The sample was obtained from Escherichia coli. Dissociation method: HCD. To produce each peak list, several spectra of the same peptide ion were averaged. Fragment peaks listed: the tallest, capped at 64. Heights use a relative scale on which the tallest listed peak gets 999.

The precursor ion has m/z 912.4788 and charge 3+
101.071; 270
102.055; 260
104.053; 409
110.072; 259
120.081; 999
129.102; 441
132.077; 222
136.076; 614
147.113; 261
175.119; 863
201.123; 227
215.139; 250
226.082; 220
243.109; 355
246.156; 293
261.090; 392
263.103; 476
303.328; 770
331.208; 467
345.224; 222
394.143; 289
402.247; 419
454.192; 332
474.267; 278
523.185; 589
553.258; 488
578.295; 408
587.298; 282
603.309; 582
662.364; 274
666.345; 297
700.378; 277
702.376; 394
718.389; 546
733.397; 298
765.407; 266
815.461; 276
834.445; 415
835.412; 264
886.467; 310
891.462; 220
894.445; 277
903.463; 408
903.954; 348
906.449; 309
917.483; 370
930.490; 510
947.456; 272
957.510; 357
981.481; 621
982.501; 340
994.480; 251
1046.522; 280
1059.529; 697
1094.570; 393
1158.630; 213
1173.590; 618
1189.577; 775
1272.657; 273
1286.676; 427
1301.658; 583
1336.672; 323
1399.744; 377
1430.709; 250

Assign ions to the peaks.
101.071: Imm-Q, 102.055: Imm-E, 104.053: Imm-M, 120.081: Imm-F, 175.119: y1, 243.109: NQ internal, 331.208: y3, 402.247: y4, 578.295: b11-18^2+, 587.298: b11^2+, 603.309: y11-17^2+, 662.364: y6, 700.378: b13^2+, 718.389: b6, 733.397: y7, 834.445: y8, 886.467: b8, 917.483: y9-64, 957.510: b9, 981.481: y9, 1094.570: y10, 1158.630: y11-64, 1173.590: b11, 1272.657: b24-17^2+, 1286.676: b12, 1336.672: y12, 1399.744: b13

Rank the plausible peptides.
IRVDSFPAASELINQLM[+15.9949]TAM[+15.9949]IAGVR
Estimated confidence: 99%

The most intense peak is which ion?
The identity of the m/z 120.081 peak is Imm-F: the immonium ion of phenylalanine.

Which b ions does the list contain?
b6, b8, b9, b11, b12 and b13.

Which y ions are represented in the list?
y1, y3, y4, y6, y7, y8, y9, y10 and y12.

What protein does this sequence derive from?
tRNA/tmRNA (uracil-C(5))-methyltransferase (trmA, P23003), residues 72 to 96.